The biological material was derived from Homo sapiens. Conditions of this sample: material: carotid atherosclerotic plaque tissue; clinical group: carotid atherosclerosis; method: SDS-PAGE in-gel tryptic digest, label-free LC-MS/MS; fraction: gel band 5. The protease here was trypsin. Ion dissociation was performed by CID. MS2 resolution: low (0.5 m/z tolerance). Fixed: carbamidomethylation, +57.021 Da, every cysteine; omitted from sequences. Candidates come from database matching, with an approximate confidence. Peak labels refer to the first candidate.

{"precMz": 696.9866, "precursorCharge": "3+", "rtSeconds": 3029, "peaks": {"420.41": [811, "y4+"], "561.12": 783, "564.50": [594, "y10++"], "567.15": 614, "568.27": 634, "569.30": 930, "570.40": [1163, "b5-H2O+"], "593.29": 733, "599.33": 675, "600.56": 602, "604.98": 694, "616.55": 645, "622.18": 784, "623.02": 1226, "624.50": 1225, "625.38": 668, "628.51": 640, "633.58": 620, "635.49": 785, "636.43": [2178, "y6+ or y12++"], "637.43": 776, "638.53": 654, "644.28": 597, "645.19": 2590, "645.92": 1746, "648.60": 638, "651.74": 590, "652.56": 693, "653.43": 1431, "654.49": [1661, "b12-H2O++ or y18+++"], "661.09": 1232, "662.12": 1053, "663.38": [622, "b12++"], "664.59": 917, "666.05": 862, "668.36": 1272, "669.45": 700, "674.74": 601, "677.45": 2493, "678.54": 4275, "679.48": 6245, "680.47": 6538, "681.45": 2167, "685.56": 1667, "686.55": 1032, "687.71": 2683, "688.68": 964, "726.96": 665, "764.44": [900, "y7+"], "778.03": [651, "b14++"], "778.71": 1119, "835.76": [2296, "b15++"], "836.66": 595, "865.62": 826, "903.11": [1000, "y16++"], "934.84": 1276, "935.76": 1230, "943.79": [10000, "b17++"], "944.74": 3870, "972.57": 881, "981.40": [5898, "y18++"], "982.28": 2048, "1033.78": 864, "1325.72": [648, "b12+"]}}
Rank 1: KGVCE[+14.0157]ETSGAYEKTDTDGK [uncertain]; KGVCEE[+14.0157]TSGAYEKTDTDGK [outside chance]; KGVCEETSGAYE[+14.0157]KTDTDGK [outside chance]
From protein: Protein AMBP (AMBP, P02760); Location: 88-106; Observed mass: 2087.938 Da